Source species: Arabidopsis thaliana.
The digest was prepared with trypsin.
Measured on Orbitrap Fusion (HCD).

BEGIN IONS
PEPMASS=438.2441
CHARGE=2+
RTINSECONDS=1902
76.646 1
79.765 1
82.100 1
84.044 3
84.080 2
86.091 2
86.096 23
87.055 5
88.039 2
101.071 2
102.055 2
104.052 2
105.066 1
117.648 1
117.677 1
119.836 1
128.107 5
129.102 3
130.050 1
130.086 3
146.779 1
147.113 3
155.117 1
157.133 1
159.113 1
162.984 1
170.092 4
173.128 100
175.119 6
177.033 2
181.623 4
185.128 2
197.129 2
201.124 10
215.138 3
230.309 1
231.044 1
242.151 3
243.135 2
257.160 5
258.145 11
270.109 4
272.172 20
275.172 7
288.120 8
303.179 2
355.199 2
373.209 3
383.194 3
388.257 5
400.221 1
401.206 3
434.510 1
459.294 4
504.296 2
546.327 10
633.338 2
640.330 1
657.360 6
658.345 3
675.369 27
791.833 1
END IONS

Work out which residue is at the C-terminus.
K = lysine.

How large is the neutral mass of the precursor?
The calculation (m/z − 1.00728) × 2 returns 874.474 Da.

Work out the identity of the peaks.
147.113 = y1 | 275.172 = y2 | 388.257 = y3 | 459.294 = y4 | 546.327 = y5 | 675.369 = y6 | 201.124 = b2 | 129.102 = y1-H2O | 130.086 = y1-NH3 | 257.160 = y2-H2O | 258.145 = y2-NH3 | 657.360 = y6-H2O | 658.345 = y6-NH3 | 173.128 = a2 | 157.133 = AL-CO internal | 185.128 = AL internal | 215.138 = IE-CO internal | 242.151 = LQ internal | 243.135 = IE internal | 270.109 = ESA-H2O internal | 288.120 = ESA internal | 400.221 = SALQ internal | 401.206 = IESA internal | 84.044 = imm E-H2O | 84.080 = imm K-NH3 | 86.096 = imm L/I | 101.071 = imm Q | 102.055 = imm E

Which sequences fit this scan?
SIESALQK [0.99]

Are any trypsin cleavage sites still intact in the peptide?
No missed sites.

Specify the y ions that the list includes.
y1, y2, y3, y4, y5 and y6.